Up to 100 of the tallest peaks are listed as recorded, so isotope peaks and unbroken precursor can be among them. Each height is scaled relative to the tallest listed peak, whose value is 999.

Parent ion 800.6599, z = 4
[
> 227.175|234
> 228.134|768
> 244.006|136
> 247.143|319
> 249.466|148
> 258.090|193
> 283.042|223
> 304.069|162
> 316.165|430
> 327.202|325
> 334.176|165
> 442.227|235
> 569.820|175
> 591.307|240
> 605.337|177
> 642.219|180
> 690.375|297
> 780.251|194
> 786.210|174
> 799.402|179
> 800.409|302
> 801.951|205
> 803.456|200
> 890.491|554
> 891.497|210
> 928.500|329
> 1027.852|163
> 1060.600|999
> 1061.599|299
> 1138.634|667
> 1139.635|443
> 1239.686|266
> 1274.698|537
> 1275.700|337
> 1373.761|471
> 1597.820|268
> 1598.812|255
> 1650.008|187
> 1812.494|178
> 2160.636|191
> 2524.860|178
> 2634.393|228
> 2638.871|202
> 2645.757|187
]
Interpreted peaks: y5 at 605.337, y8 at 928.500, y10 at 1138.634, y10^2 at 569.820, y11 at 1239.686, y14 at 1597.820, b2 at 247.143, b3 at 334.176, b3-H2O at 316.165, y10 13C at 1139.635, y14 13C at 1598.812
ID: VFSLPEVSHAVTTSFPC(cam)TTPLSHVLGPYR
Conf.: highly likely
Modified residues: carbamidomethylation on C17; Theoretical neutral mass: 3198.6172 Da; Bond coverage: 7 of 28; Protein: Testis expressed 264, ER-phagy receptor a (TEX264, A0A671UEX4); Location: 122-150; Observed mass: 3198.610 Da; Residues the ladder does not order: V1-F2, L4-F15, P16-T18, P20-L21, S22-V24, L25-R29
Probably mixed in: NLVDVGLSLVASGGTAK [z=2] - b2 at 228.134, b3 at 327.202, b4 at 442.227, y7 at 591.307, y8 at 690.375, y9 at 803.456, y10 at 890.491, y12 at 1060.600, y14 at 1274.698, y15 at 1373.761

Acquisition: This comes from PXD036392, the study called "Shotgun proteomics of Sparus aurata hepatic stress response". The sample originates from Sparus aurata. Experimental condition: material: liver; trial: net handling; time: 45 days. Proteins were cut into peptides with trypsin. Acquired on Q Exactive.